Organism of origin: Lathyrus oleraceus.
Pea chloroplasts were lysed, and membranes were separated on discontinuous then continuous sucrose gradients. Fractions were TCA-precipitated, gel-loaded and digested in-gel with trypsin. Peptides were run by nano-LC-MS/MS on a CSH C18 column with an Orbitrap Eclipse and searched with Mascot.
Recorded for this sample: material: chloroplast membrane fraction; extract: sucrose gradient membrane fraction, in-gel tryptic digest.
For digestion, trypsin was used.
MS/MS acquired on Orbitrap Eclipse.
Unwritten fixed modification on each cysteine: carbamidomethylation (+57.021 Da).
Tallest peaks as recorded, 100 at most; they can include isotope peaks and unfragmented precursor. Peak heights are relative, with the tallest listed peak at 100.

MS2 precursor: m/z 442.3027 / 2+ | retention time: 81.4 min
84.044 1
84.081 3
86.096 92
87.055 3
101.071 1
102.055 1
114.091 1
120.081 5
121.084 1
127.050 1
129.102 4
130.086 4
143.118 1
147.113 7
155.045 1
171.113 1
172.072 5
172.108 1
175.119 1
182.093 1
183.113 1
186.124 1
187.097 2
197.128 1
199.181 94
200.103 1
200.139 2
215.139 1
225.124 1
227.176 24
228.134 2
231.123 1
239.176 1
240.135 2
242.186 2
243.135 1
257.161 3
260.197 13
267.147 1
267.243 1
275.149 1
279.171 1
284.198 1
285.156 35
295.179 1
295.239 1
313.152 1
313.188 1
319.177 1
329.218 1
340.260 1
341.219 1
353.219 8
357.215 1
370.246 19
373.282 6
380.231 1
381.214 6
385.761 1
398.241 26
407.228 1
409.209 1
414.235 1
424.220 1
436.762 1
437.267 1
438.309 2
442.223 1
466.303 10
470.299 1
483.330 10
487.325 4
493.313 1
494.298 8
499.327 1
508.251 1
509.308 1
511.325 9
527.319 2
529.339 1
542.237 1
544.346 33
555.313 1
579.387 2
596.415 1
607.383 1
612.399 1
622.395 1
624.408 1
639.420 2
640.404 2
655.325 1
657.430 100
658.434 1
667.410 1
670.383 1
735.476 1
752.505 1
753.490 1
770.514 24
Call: LLLGNLLK (very high)
Modifications: none
Matched intensity: 86%
Backbone bonds with an ion: 7 of 7
Order not fixed by the main ion series: none
Identified fragments: 84.081 -> imm(K-NH3); 86.096 -> imm(L/I); 87.055 -> imm(N); 129.102 -> y1-H2O; 130.086 -> y1-NH3; 143.118 -> int. LG-CO; 147.113 -> y1; 171.113 -> int. LG; 172.072 -> int. GN; 199.181 -> a2; 200.139 -> int. NL-CO; 227.176 -> b2; 228.134 -> int. NL; 242.186 -> y2-H2O; 260.197 -> y2; 284.198 -> int. LLG; 285.156 -> int. LGN; 329.218 -> y6++; 340.260 -> b3; 341.219 -> int. NLL; 373.282 -> y3; 385.761 -> y7++; 398.241 -> int. LLGN; 470.299 -> y4-NH3; 483.330 -> a5; 487.325 -> y4; 493.313 -> b5-H2O; 494.298 -> b5-NH3; 511.325 -> b5; 527.319 -> y5-NH3; 544.346 -> y5; 596.415 -> a6; 607.383 -> b6-NH3; 624.408 -> b6; 640.404 -> y6-NH3; 657.430 -> y6; 658.434 -> y6 M+1; 753.490 -> y7-NH3; 770.514 -> y7